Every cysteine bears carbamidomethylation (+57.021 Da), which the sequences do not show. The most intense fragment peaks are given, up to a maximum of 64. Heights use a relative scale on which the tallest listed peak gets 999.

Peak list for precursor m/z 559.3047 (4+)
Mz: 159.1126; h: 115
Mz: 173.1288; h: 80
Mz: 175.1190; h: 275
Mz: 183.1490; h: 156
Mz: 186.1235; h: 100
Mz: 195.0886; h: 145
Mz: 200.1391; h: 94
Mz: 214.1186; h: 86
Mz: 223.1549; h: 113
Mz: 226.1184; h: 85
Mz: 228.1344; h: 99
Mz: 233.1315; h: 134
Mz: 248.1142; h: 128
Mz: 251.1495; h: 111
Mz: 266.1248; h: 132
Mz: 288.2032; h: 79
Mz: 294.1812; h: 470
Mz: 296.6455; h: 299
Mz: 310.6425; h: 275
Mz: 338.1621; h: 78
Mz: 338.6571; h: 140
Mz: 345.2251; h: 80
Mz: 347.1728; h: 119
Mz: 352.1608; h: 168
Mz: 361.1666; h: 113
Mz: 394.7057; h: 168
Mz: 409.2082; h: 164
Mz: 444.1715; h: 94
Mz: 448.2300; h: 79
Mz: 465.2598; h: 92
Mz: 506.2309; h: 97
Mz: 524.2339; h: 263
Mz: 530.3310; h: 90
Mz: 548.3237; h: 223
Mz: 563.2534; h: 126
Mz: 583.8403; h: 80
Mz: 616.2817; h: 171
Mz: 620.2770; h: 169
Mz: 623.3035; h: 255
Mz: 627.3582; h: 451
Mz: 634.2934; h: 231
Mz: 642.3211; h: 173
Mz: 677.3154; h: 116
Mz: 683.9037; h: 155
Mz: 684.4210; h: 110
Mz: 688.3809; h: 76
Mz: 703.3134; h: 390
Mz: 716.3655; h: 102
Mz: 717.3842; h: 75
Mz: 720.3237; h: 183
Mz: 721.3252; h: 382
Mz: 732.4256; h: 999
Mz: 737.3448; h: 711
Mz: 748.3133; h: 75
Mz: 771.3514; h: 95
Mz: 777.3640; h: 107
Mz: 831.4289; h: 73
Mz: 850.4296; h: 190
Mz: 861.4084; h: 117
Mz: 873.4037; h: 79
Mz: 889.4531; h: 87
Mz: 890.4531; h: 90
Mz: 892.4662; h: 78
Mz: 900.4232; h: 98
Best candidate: HGAPSPSHPISAPQAAAAAALRR 90%
Elemental formula: C96H156N34O28 | Mass error: +3.1 ppm | Matched intensity: 30% | Protein match: Nuclear pore complex protein Nup214 (NUP214, P35658) | Location: 1077-1099 | Protein's organism: Homo sapiens | Residues whose order the peaks leave open: H1-G2, P4-S7, P13-R22
Peak assignments: {"y1": 175.1190, "y11²⁺": 548.3237, "y12²⁺": 583.8403, "y13²⁺": 627.3582, "y14²⁺": 683.9037, "y15²⁺": 732.4256, "b2": 195.0886, "b3": 266.1248, "b7": 634.2934, "b8": 771.3514, "b3-H2O": 248.1142, "b7-H2O": 616.2817, "AAA internal": 214.1186, "GAP internal": 226.1184}

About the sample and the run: The sample is from Homo sapiens. Sample details: strain: HEK293T; material: cells; treatment: paclitaxel (mitotic arrest); time: mitosis; medium: DMEM with 10% fetal bovine serum; extract: anti-FLAG immunoprecipitation, in-gel digest. Peptides were produced with trypsin as the protease. Instrument: Q Exactive HF; fragmentation: HCD.